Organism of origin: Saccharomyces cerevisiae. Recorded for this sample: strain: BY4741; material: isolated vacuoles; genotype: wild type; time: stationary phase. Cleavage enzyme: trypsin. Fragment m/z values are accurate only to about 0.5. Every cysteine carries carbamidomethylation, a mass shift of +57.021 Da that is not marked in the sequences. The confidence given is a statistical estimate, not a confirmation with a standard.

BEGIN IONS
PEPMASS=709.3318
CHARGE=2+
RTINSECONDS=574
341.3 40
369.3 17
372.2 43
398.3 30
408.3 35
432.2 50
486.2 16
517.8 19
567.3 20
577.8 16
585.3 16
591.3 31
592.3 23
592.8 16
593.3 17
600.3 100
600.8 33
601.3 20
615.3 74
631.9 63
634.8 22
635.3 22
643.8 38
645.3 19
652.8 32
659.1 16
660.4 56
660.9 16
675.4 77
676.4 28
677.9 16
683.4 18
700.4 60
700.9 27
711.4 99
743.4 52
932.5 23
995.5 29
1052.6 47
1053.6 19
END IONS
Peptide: SFHNEKPETESL (confidence 0.99)
Mods: none | Precursor error: -2.2 ppm | Share of listed intensity explained: 41% | Bonds covered: 6 of 11 | From protein: Malate dehydrogenase, peroxisomal (MDH3, P32419) | Location: 251-262 | Organism: Saccharomyces cerevisiae | Observed mass: 1416.649 Da | Specificity: one end was not made by the enzyme
Ions assigned:
  675.4 y6
  932.5 y8
  372.2 b3
  486.2 b4
  615.3 b5
  743.4 b6
  600.3 b10++
  643.8 b11++
  1052.6 b9-H2O
  700.4 parent-H2O++
  676.4 y6 isotope
  1053.6 b9-H2O isotope